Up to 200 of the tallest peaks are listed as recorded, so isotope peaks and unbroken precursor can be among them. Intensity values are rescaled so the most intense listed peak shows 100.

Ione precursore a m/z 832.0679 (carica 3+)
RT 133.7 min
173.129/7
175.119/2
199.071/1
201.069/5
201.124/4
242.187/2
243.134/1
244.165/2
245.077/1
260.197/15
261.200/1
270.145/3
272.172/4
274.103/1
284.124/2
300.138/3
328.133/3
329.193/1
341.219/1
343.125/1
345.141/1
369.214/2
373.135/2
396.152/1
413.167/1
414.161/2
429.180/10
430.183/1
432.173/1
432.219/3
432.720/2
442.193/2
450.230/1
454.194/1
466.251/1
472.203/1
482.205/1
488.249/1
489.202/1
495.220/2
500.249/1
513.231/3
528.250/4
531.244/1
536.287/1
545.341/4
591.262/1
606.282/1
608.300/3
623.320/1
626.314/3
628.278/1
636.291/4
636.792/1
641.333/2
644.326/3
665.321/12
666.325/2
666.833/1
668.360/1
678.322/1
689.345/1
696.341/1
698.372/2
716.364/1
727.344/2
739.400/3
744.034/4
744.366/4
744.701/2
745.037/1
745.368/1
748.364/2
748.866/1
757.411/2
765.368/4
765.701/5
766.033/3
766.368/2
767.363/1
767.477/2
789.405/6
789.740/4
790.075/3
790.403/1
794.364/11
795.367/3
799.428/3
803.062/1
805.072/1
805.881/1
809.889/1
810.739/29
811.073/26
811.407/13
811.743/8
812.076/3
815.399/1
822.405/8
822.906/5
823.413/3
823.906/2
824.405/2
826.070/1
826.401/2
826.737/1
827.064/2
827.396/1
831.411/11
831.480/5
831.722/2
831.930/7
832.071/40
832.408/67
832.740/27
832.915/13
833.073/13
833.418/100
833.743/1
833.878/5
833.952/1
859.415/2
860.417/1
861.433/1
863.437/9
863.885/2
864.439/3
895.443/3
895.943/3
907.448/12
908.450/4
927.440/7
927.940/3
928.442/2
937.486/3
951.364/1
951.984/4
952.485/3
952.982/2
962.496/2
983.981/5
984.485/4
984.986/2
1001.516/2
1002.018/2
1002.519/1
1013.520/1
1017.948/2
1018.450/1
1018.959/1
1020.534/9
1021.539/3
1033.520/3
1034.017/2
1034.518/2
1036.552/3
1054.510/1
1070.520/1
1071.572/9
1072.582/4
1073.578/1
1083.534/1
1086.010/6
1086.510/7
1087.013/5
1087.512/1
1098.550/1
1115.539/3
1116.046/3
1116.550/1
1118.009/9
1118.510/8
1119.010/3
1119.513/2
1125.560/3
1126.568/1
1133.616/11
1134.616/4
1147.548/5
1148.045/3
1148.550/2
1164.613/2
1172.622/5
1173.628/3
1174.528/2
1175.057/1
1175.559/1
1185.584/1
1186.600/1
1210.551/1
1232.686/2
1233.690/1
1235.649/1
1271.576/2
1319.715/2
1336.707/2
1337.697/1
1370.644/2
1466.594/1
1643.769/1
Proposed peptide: SLC[+125.0477]VLKDDVSVGM[+15.9949]EAM[+15.9949]RQDIK, 99%
Mods: N-ethylmaleimide on C3, oxidation on M13 and oxidation on M16; Molecular formula: C103H176N28O37S3; Matched intensity: 44%; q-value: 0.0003; Protein: E3 SUMO-protein ligase RanBP2 (Nup358, A0A0B4K7J2); Protein positions: 869-889; Organism: Drosophila melanogaster; Order not shown by the fragments: K6-D7, G12-D19, I20-K21
Labelled peaks: a(2) (173.129); b(2) (201.124); y(2)-H2O (242.187); y(2) (260.197); y(2)+i (261.200); b(3) (429.180); b(3)+i (430.183); b(8)(2+) (500.249); b(4) (528.250); b(5)-H2O (623.320); b(5) (641.333); y(18)(3+) (689.345); y(13)-CH4SO(2+) (716.364); y(13)(2+) (748.364); y(13)(2+)+i (748.866); y(19)(3+) (765.368); y(19)(3+)+i (765.701); y(19)(3+)+2i (766.033); y(19)(3+)+3i (766.368); y(20)(3+) (803.062); y(14)(2+) (805.881); parent-CH4SO(3+) (810.739); parent-CH4SO(3+)+i (811.073); parent-CH4SO(3+)+2i (811.407); parent-CH4SO(3+)+3i (811.743); parent-H2O(3+) (826.070); parent-H2O(3+)+i (826.401); parent-H2O(3+)+2i (826.737); parent(3+) (832.071); parent(3+)+i (832.408); parent(3+)+2i (832.740); parent(3+)+3i (833.073); y(16)-CH4SO(2+) (895.443); y(16)-CH4SO(2+)+i (895.943); y(16)(2+) (927.440); y(16)(2+)+i (927.940); y(16)(2+)+2i (928.442); y(17)-CH4SO(2+) (951.984); y(17)-CH4SO(2+)+i (952.485); y(17)-CH4SO(2+)+2i (952.982); y(17)(2+) (983.981); y(17)(2+)+i (984.485); y(17)(2+)+2i (984.986); y(18)-CH4SO(2+) (1001.516); y(18)-CH4SO(2+)+i (1002.018); y(18)-CH4SO(2+)+2i (1002.519); y(18)(2+) (1033.520); y(18)(2+)+i (1034.017); y(18)(2+)+2i (1034.518); b(9) (1098.550); b(19)(2+) (1118.009); b(19)(2+)+i (1118.510); b(19)(2+)+2i (1119.010); b(19)(2+)+3i (1119.513); y(19)(2+) (1147.548); y(19)(2+)+i (1148.045); y(19)(2+)+2i (1148.550); b(10) (1185.584); y(10) (1210.551)

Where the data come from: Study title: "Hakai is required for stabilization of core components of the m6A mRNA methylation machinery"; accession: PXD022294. Sample species: Drosophila melanogaster. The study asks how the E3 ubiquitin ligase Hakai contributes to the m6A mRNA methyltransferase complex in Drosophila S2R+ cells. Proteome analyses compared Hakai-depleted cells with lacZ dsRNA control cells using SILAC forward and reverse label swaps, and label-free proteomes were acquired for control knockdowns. Experimental condition: strain: S2R+; material: cells; genotype: control knockdown (lacZ dsRNA). Digestion was done with trypsin. Spectra were recorded on Q Exactive Plus using HCD fragmentation.